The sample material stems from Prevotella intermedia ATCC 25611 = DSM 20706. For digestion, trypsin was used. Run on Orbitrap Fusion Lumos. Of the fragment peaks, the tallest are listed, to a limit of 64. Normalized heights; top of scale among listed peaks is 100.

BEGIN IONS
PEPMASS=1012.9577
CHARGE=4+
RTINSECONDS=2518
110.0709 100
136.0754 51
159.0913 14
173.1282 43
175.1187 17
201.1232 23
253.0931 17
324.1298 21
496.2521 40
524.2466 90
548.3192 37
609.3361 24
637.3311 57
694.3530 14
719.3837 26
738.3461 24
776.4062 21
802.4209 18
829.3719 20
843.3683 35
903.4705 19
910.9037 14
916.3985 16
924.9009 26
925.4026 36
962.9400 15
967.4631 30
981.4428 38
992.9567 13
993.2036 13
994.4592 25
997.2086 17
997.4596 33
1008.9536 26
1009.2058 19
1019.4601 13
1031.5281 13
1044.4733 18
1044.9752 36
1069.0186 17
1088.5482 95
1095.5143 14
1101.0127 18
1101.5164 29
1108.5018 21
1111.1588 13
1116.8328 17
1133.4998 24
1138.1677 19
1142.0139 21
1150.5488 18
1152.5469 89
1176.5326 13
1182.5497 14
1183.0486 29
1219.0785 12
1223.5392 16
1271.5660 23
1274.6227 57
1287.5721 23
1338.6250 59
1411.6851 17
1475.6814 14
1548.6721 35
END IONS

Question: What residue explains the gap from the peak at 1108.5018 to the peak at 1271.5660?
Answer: The gap equals 163.0642 and corresponds to tyrosine (Y), which has a residue mass of 163.0633.

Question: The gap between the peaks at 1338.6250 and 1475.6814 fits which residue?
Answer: A gap of 137.0564 fits histidine (H), residue mass 137.0589.

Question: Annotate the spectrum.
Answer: 175.1187 [y1], 548.3192 [y4], 719.3837 [y6], 967.4631 [y8], 1152.5469 [y10], 1338.6250 [y11], 1475.6814 [y12], 738.3461 [y12 2+], 962.9400 [y16 2+], 1044.4733 [y17 2+], 1101.0127 [y18 2+], 1182.5497 [y19 2+], 1138.1677 [y28 3+], 201.1232 [b2], 524.2466 [b5], 637.3311 [b6], 694.3530 [b7], 994.4592 [b10], 1108.5018 [b11], 1271.5660 [b12], 1548.6721 [b14], 843.3683 [b15 2+], 924.9009 [b16 2+], 981.4428 [b17 2+], 1142.0139 [b20 2+], 1223.5392 [b21 2+], 1287.5721 [b22 2+], 802.4209 [y7-CH4SO], 903.4705 [y8-CH4SO], 1031.5281 [y9-CH4SO], 1088.5482 [y10-CH4SO], 1274.6227 [y11-CH4SO], 1411.6851 [y12-CH4SO], 1069.0186 [y18-CH4SO 2+], 1150.5488 [y19-CH4SO 2+], 1133.4998 [b20-NH3 2+], 173.1282 [a2], 496.2521 [a5], 609.3361 [a6], 253.0931 [internal DH], 324.1298 [internal ADH], 110.0709 [imm(H)], 136.0754 [imm(Y)], 159.0913 [imm(W)], 925.4026 [b16 2+ isotope], 1044.9752 [y17 2+ isotope], 1101.5164 [y18 2+ isotope], 1183.0486 [y19 2+ isotope]

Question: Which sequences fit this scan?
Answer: {"SIADHIGGQDNYYNHYIYTGYQHWGQTM(ox)GNPLYR": 0.99}

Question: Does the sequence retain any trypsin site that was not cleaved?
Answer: No, none.

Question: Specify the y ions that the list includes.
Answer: y1, y4, y6, y8, y10, y11, y12, y16, y17, y18, y19 and y28.